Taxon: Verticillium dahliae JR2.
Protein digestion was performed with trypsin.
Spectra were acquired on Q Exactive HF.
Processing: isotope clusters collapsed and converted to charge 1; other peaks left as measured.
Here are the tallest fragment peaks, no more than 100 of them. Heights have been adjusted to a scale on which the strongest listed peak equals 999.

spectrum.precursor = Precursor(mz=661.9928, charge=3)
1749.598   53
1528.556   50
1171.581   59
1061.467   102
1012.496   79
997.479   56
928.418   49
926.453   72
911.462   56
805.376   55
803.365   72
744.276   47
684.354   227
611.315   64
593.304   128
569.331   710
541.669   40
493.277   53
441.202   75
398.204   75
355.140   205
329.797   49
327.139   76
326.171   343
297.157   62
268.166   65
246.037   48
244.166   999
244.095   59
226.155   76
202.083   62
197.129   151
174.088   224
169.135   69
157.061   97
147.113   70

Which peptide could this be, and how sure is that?
NSPVAAATTSSANQDPLDPK (very strong)

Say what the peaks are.
  147.113 y1
  169.135 PV-CO internal
  174.088 a2
  197.129 PV internal
  202.083 b2
  226.155 y2-H2O
  244.095 QD internal
  244.166 y2
  268.166 PVA internal
  326.171 DPL internal
  398.204 b4
  441.202 DPLD internal
  569.331 y5
  593.304 b7-H2O
  611.315 b7
  684.354 y6
  926.453 y8

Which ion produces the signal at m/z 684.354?
m/z 684.354 = y6; the last 6 residues (DPLDPK), charge 1+.

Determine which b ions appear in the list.
b2, b4 and b7.

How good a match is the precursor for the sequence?
Error +1.0 ppm vs. calculated m/z 661.9921.